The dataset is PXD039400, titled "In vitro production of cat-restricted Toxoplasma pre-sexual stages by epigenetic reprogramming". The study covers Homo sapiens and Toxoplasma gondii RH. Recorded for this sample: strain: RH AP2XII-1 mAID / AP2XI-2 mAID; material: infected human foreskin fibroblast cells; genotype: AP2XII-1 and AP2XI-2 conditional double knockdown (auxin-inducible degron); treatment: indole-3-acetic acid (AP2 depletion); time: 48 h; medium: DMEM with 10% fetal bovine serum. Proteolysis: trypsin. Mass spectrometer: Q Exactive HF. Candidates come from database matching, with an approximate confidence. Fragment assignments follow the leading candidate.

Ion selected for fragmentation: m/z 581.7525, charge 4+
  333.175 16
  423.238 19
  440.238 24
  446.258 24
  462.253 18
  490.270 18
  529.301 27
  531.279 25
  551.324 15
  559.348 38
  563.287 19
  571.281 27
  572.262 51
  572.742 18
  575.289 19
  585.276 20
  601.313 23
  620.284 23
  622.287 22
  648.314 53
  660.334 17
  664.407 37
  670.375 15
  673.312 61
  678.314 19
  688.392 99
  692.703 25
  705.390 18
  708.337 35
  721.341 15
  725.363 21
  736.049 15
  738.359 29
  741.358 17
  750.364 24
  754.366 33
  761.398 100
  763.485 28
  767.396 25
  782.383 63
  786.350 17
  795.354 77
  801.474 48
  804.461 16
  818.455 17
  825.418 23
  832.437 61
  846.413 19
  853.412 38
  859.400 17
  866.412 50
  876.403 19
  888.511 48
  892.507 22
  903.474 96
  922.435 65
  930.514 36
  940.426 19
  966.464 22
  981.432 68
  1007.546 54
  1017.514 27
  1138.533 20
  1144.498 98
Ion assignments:
mz,ion
440.24,y4
571.28,y5
572.74,y10++
622.29,y11++
708.34,y6
721.34,y13++
795.35,y7
866.41,y8
981.43,y9
1144.50,y10
Best hit: VC[Carbamidomethyl]WYGC[Carbamidomethyl]GPTVYDASHMGHAR
How sure: strong
Calculated monoisotopic mass: 2322.9721 Da | Bond coverage: 9 of 19 | Order not fixed by the main ion series: V1-G7, P8-T9, G17-R20
Probable co-eluting peptide: VSHVSTGGGASLELLEGK, charge 3, m/z 580.98; its peaks: y3 333.18, b4 423.24, y5 559.35, y6 688.39, b8 725.36, b9 782.38, y7 801.47, b10 853.41, y8 888.51